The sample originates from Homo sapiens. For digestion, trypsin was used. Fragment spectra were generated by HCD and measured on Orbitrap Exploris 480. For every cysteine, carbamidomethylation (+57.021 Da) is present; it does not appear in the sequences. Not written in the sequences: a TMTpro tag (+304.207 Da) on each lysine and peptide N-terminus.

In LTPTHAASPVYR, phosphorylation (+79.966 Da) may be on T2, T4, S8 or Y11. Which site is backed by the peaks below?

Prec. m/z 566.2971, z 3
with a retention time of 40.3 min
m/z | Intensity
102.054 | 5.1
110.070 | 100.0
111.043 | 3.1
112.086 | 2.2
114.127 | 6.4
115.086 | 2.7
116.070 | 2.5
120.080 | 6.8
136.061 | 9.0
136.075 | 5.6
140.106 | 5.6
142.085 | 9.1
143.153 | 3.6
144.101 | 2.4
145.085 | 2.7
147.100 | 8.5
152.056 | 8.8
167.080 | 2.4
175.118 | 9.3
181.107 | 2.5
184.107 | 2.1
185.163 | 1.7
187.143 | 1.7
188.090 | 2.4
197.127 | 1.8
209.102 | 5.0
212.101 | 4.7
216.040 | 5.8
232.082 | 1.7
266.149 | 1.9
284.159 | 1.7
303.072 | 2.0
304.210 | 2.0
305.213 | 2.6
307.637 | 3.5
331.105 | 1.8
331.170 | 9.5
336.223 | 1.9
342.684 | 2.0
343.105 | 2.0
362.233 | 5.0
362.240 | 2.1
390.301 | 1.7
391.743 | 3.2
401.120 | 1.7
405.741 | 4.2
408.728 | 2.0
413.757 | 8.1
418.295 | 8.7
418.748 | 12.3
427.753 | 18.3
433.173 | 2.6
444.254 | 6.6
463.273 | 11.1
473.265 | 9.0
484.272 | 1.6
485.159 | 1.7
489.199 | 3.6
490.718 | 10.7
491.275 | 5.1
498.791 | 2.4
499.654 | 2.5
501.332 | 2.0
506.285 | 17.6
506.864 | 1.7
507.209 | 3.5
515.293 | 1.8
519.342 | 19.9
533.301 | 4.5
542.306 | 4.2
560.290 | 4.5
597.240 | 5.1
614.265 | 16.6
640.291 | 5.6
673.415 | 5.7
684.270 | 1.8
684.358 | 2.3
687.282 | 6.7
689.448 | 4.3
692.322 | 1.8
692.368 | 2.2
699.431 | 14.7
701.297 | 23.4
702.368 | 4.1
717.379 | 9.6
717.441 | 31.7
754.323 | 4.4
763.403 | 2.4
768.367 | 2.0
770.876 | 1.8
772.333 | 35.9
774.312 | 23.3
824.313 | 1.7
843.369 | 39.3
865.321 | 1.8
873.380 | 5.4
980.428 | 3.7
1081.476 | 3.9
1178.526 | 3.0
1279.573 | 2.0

Checked against y4++ at 307.637, b8++ at 542.306 and y4 at 614.265: Y11 fits, no fit for S8. The assignment to Y11 agrees with b4 at 717.441, y6 at 772.333 and y7 at 843.369, while the assignment to T4 does not. Y11 fits b4 at 717.441, y6 at 772.333 and y7 at 843.369; the alternative, T2, fails to. The site is Y11, that is, LTPTHAASPVY[Phospho]R.

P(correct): 99%
Fragment annotation:
immonium H 110.070
immonium R-NH3 112.086
immonium Y 136.075
y1 175.118
int HA-CO 181.107
int PV 197.127
int HA 209.102
immonium Y(ph) 216.040
int SPV-H2O 266.149
int SPV 284.159
intact tag 305.213
y4++ 307.637
int VY[Phospho] 343.105
a1 390.301
y2-NH3 401.120
b1 418.295
b5-H2O++ 418.748
b5++ 427.753
b6++ 463.273
y8++ 490.718
b7++ 498.791
b2-H2O 501.332
b2 519.342
b8-H2O++ 533.301
b8++ 542.306
precursor-H2O+++ 560.290
y4-NH3 597.240
y4 614.265
y11++ 640.291
y5-NH3 684.270
a4 689.448
b4-H2O 699.431
y5 701.297
b4 717.441
y6-H2O 754.323
y6 772.333
y7 843.369
y8 980.428
y9 1081.476
y10 1178.526
y11 1279.573